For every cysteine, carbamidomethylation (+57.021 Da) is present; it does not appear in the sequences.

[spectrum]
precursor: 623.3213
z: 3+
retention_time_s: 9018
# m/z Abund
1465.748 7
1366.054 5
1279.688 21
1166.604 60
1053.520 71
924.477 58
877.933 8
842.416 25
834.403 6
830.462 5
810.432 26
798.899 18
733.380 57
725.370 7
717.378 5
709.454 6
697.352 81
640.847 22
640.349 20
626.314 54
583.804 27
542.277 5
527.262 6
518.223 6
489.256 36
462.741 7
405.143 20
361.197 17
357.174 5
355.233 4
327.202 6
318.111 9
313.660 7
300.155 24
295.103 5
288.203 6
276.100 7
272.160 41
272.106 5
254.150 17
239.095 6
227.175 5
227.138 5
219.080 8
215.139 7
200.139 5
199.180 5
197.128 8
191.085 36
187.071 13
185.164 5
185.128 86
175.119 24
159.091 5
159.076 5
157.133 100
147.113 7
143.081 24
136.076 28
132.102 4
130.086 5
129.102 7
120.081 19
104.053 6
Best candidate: LASMGEILENIAHQWR
Est. probability: 0.99
Modified residues: none
Theoretical neutral mass: 1866.9411 Da
Error: +0.5 ppm
Backbone bonds with an ion: 14 of 15
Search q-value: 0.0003
Precursor neutral mass: 1866.942 Da
Order not fixed by the main ion series: G5-E6
Fragment ions: 157.133 is a2+, 185.128 is b2+, 697.352 is y5+, 1053.520 is y8+, 1166.604 is y9+, 924.477 is y7+, 733.380 is y12++, 626.314 is y4+, 272.160 is b3+, 191.085 is int(SM-CO), 489.256 is y3+, 583.804 is y9++, 810.432 is y6+, 842.416 is y14++, 300.155 is int(GEI), 175.119 is y1+, 640.847 is y10++ isotope, 1279.688 is y10+, 405.143 is int(SMGE), 640.349 is y10++, 798.899 is y13++, 361.197 is y2+, 254.150 is b3-H2O+, 187.071 is int(GE), 318.111 is int(MGE), 877.933 is y15++, 219.080 is int(SM), 276.100 is int(SMG), 1465.748 is y12+, 462.741 is y7++, 313.660 is y4++, 527.262 is y8++, 104.053 is Imm-M, 357.174 is int(LEN), 199.180 is int(IL-CO), 159.076 is int(AS), 159.091 is Imm-W, 227.175 is int(IL)

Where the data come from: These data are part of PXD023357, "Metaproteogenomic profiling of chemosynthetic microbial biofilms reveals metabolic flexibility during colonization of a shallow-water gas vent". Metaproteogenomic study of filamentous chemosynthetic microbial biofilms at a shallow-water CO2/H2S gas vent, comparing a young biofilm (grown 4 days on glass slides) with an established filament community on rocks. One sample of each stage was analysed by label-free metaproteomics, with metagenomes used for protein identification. The sample: organism: microbial mat metagenome (Epsilon- and Gammaproteobacteria); material: filamentous microbial biofilm; setting: shallow-water marine gas vent, about 3 m depth; extract: total protein, Laemmli buffer and urea, in-gel trypsin digest; method: label-free nanoLC-MS/MS, C18, Q Exactive HF, data-dependent acquisition. For digestion, trypsin was used.